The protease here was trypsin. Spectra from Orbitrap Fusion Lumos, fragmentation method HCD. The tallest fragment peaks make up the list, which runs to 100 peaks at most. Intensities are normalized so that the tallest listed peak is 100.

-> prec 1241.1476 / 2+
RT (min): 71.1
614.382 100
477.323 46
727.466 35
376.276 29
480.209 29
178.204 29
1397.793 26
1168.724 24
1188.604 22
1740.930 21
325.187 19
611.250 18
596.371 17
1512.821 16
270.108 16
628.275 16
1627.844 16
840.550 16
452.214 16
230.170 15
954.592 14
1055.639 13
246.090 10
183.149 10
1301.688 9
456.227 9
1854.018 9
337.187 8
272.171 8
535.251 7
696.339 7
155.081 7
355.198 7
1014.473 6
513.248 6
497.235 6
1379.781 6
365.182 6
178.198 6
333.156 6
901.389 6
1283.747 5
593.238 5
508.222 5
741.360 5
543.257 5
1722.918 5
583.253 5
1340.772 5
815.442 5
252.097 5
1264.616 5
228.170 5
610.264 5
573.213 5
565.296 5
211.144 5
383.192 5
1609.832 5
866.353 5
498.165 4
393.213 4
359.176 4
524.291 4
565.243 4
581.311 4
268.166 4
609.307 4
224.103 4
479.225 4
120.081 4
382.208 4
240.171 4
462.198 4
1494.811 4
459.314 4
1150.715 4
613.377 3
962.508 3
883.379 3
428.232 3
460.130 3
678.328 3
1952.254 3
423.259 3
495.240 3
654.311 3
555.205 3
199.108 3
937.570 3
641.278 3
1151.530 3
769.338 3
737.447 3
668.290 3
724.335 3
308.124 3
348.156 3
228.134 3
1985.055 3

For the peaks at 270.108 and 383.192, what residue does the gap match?
Spacing 113.084 -> leucine or isoleucine (L/I), residue mass 113.084.

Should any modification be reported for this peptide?
Yes, specifically a TMT 6/10/11-plex tag on K21.

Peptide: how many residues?
The peptide is 21 residues long.

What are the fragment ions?
376.276: y1, 477.323: y2, 614.382: y3, 727.466: y4, 840.550: y5, 954.592: y6, 1055.639: y7, 1168.724: y8, 1283.747: y9, 1340.772: y10, 1397.793: y11, 1512.821: y12, 1627.844: y13, 1740.930: y14, 1854.018: y15, 1985.055: y16, 270.108: b3, 383.192: b4, 497.235: b5, 628.275: b6, 741.360: b7, 459.314: y2-H2O, 596.371: y3-H2O, 937.570: y6-NH3, 1150.715: y8-H2O, 1379.781: y11-H2O, 1494.811: y12-H2O, 1609.832: y13-H2O, 1722.918: y14-H2O, 252.097: b3-H2O, 365.182: b4-H2O, 479.225: b5-H2O, 480.209: b5-NH3, 610.264: b6-H2O, 611.250: b6-NH3, 724.335: b7-NH3, 355.198: a4, 155.081: int(GP), 183.149: int(PL-CO), 211.144: int(PL), 228.134: int(LN), 246.090: int(NM), 268.166: int(GPL), 325.187: int(PLN), 359.176: int(LNM), 382.208: int(GPLN), 456.227: int(PLNM), 230.170: tag ion

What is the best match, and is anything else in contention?
DGPLNMILDDGGDLTNLIHTK[+229.1629]
Probability correct: 99%

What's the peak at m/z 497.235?
m/z 497.235 is labelled b5, which refers to the first 5 residues (DGPLN), charge 1+.

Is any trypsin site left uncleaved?
Zero missed sites.

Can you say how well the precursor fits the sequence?
By calculation the m/z is 1241.1465, which means an error of +0.9 ppm.

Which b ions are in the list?
b3, b4, b5, b6 and b7.